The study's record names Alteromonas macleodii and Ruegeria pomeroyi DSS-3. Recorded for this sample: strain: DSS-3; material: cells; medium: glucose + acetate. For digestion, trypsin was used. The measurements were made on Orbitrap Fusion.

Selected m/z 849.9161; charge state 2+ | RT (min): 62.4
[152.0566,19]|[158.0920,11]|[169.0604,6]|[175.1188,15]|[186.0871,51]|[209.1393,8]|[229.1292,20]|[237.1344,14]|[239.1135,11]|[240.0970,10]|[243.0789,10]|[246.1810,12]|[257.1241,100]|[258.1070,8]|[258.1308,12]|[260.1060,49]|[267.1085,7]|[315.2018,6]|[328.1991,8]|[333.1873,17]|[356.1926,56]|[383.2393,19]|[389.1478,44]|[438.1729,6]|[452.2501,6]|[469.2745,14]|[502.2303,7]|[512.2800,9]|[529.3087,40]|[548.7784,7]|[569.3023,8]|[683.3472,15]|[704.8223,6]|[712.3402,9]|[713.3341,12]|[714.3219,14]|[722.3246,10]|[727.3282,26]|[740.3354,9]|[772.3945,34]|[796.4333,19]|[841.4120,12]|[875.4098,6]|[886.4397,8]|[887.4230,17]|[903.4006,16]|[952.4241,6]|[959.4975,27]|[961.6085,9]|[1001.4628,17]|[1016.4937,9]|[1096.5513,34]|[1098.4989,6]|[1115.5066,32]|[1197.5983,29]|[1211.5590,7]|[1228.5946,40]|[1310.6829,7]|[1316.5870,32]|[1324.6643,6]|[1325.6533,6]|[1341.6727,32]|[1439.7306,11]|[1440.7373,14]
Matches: {"MQELTHYINGEHVK": "99%"}
Mods: none
Elemental formula: C74H115N21O23S
Calculated mass: 1697.8195 Da
Precursor error: -1.1 ppm
Explained intensity: 39%
Backbone bonds with an ion: 11 of 13
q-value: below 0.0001
Protein match: methylmalonate-semialdehyde dehydrogenase (CoA acylating) (mmsA, Q5LRC6)
Order not shown by the fragments: M1-Q2, V13-K14
Matched peaks: y2 246.1810; y3 383.2393; y4 512.2800; y5 569.3023; y6 683.3472; y7 796.4333; y8 959.4975; y9 1096.5513; y9^2 548.7784; y10 1197.5983; y11 1310.6829; y12 1439.7306; b2 260.1060; b3 389.1478; b4 502.2303; b6 740.3354; b7 903.4006; b8 1016.4937; b11 1316.5870; b12^2 727.3282; b2-17 243.0789; b6-18 722.3246; a6 712.3402; a7 875.4098; int. NGEH 438.1729; y12+i 1440.7373
Likely also present: NAAVILNNNNEPVGTR (2+), giving y1 175.1188; b2 186.0871; b3 257.1241; y3 333.1873; b4 356.1926; b5 469.2745; y5 529.3087; y7 772.3945; y8 886.4397